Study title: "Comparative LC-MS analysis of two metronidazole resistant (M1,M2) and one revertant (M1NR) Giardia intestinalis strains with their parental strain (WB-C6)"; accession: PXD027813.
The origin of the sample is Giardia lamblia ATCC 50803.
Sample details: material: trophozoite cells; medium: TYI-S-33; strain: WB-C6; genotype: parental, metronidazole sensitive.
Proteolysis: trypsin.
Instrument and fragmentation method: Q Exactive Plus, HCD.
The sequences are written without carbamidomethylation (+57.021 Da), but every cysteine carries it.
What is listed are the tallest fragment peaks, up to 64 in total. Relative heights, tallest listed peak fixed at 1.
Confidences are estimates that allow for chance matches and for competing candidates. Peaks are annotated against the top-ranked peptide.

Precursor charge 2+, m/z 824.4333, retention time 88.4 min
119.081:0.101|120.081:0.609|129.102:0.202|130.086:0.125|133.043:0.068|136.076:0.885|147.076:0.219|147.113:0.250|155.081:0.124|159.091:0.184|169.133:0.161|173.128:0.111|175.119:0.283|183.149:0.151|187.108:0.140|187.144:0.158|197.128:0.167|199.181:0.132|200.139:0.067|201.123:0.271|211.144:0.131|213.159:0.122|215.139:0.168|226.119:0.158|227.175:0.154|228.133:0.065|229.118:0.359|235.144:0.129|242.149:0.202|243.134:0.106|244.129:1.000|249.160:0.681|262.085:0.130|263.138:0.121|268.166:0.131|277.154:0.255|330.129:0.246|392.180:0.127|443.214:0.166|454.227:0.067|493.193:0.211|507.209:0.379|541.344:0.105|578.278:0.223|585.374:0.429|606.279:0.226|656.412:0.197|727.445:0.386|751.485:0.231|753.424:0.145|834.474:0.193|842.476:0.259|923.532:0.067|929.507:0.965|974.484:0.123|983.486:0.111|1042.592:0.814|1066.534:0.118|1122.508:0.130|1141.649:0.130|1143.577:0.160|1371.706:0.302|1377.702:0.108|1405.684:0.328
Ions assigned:
y_1 175.119
y_5 585.374
y_6 656.412
y_7 727.445
y_8 842.476
y_9 929.507
y_10 1042.592
y_11 1141.649
y_13 1371.706
b_2 277.154
b_3 392.180
b_4 507.209
b_5 606.279
a_2 249.160
int. IS-CO 173.128
int. PL-CO 183.149
int. IS 201.123
int. PL 211.144
int. VI 213.159
int. ID 229.118
int. DDV 330.129
int. IDDV 443.214
imm Y 136.076
Call: YIDDVISDAAPLSLR [99%]
Formula: C73H118N18O25
Precursor mass error: +0.3 ppm
Bonds covered: 10 of 14
Residues whose order the peaks leave open: Y1-I2, P11-L14